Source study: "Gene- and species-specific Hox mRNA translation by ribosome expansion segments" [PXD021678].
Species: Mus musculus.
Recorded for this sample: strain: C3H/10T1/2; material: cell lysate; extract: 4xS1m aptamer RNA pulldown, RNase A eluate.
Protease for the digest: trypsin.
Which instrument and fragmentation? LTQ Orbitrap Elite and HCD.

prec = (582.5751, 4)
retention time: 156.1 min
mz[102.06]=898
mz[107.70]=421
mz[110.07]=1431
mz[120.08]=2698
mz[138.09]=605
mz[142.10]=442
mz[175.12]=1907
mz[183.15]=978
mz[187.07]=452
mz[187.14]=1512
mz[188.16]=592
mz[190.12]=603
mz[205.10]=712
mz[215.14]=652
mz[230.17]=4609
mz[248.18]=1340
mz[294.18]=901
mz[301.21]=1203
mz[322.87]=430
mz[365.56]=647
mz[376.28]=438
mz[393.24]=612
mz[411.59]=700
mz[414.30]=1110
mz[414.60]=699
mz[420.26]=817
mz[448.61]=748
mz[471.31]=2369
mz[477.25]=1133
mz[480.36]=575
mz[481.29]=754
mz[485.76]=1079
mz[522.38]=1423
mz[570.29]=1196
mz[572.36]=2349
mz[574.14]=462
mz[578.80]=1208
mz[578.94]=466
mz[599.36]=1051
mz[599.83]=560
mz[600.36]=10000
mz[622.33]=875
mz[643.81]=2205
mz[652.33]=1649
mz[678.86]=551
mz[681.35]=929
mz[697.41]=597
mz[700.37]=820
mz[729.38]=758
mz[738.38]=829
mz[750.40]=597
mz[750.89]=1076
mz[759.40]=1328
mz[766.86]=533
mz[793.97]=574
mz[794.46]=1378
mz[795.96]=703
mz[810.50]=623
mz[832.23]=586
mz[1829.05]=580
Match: (tmt)-ALGEPITLFGEGPAERRER, probability 99%
Modified residues: a TMT 6/10/11-plex tag on the N-terminus
Chemical formula: C99[13C]4H168N29[15N]O31
Calculated monoisotopic mass: 2326.2596 Da
Precursor error: +5.0 ppm
Share of listed intensity explained: 63%
Bonds covered: 10 of 18
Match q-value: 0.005
Species: Mus musculus
Order not shown by the fragments: T7-L8, G10-E11, G12-E18
What each peak is: 175.12 [y1]; 485.76 [y8²⁺]; 578.80 [y10²⁺]; 652.33 [y11²⁺]; 759.40 [y13²⁺]; 301.21 [b1]; 414.30 [b2]; 471.31 [b3]; 600.36 [b4]; 697.41 [b5]; 810.50 [b6]; 477.25 [y8-NH3²⁺]; 570.29 [y10-NH3²⁺]; 643.81 [y11-NH3²⁺]; 700.37 [y12-NH3²⁺]; 750.40 [y13-H2O²⁺]; 750.89 [y13-NH3²⁺]; 572.36 [a4]; 187.07 [GE internal]; 187.14 [IT-CO internal]; 205.10 [FG internal]; 215.14 [IT internal]; 102.06 [imm. E]; 120.08 [imm. F]; 230.17 [intact tag]